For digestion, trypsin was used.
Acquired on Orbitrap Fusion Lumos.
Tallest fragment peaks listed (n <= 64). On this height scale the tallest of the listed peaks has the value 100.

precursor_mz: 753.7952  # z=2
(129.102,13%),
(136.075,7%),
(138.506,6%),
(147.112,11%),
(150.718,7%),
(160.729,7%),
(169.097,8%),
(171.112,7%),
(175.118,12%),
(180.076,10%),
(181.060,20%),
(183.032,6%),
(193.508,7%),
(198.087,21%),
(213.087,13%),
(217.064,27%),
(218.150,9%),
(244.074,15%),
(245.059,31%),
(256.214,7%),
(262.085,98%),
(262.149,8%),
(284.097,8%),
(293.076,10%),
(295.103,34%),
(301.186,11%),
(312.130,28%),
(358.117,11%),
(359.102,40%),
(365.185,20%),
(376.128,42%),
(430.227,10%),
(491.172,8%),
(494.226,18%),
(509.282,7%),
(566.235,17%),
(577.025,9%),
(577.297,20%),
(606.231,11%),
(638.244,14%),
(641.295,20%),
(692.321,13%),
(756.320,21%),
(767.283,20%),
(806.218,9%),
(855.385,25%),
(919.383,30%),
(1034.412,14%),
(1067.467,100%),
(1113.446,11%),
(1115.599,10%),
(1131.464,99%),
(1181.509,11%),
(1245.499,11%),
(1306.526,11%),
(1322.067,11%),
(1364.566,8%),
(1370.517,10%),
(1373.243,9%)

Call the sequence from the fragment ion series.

Converting the precursor at m/z 753.7952 (2+) to neutral mass gives 1505.576 Da.

Reading from the C-terminal end, the y series starts at water plus a proton (19.018):
y1 147.112: +128.094 = K
y2 218.150: +71.038 = A
y3 365.185: +147.035 = M(+15.99)
y4 494.226: +129.041 = E
y5 641.295: +147.069 = F
y6 756.320: +115.025 = D
y7 919.383: +163.063 = Y
y8 1034.412: +115.029 = D
y9 1131.464: +97.052 = P
y10 1245.499: +114.035 = N
Remainder from the last y ion to MH+: 261.08 = a gap that may be C(+57.02) + T, or M(+15.99) + N (this step gives no order)

Reading from the N-terminal end, the b series starts at a proton (1.007):
b2 262.085: +261.078 = a gap that may be C(+57.02) + T, or M(+15.99) + N (this step gives no order)
b3 376.128: +114.043 = N

Reading, N- to C-terminus: {261.078}NPDYDFEM(+15.99)AK (unresolved stretches are given as masses).

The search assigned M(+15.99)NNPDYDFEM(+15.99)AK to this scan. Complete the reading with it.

- M(+15.99)N: calculated 261.078, observed 261.078
Total: 1505.580 Da calculated, 1505.576 Da from the precursor.

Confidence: 99%
Labelled peaks: 129.102 (y1-H2O+) | 136.075 (imm. Y) | 147.112 (y1+) | 198.087 (b2-CH4SO+) | 213.087 (int. PD) | 218.150 (y2+) | 244.074 (b2-H2O+) | 245.059 (b2-NH3+) | 262.085 (b2+) | 301.186 (y3-CH4SO+) | 312.130 (b3-CH4SO+) | 358.117 (b3-H2O+) | 359.102 (b3-NH3+) | 365.185 (y3+) | 376.128 (b3+) | 430.227 (y4-CH4SO+) | 491.172 (int. PDYD) | 494.226 (y4+) | 566.235 (y9++) | 577.297 (y5-CH4SO+) | 638.244 (int. PDYDF) | 641.295 (y5+) | 692.321 (y6-CH4SO+) | 756.320 (y6+) | 767.283 (int. PDYDFE) | 855.385 (y7-CH4SO+) | 919.383 (y7+) | 1034.412 (y8+) | 1067.467 (y9-CH4SO+) | 1113.446 (y9-H2O+) | 1131.464 (y9+) | 1181.509 (y10-CH4SO+) | 1245.499 (y10+)